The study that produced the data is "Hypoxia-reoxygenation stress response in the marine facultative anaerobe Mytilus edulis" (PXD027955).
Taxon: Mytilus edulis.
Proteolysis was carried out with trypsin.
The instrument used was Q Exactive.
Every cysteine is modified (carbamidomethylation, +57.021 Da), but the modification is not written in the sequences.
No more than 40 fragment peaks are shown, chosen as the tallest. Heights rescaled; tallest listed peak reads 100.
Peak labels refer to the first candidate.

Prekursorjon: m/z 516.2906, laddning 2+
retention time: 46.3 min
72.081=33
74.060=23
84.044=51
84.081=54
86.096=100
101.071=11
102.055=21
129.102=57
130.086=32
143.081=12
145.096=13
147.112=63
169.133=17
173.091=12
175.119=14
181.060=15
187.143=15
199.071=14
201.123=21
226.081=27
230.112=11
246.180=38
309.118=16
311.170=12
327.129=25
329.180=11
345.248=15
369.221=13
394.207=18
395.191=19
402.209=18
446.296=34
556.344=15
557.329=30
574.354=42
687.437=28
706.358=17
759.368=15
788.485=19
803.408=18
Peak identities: 147.11 -> y1 +K; 246.18 -> y2 +V; 345.25 -> y3 +V; 446.30 -> y4 +T; 574.35 -> y5 +Q; 687.44 -> y6 +L; 788.49 -> y7 +T; 129.10 -> y1-H2O; 130.09 -> y1-NH3; 556.34 -> y5-H2O; 557.33 -> y5-NH3; 226.08 -> b2-H2O; 327.13 -> b3-H2O; 102.06 -> a1; 201.12 -> int(TV); 230.11 -> int(QT); 311.17 -> int(NTL-H2O); 329.18 -> int(NTL); 72.08 -> immonium V; 74.06 -> immonium T; 84.04 -> immonium E-H2O; 84.08 -> immonium K-NH3; 86.10 -> immonium L/I; 101.07 -> immonium Q
First choice: ENTLQTVVK
Confidence: 0.99
Lower-ranked matches: none in contention
Chemical formula: C44H78N12O16
Monoisotopic mass: 1030.5659 Da
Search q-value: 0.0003
Protein: Mitochondria-eating protein (MEDL_28628, A0A8S3S2N4)
Neutral mass: 1030.567 Da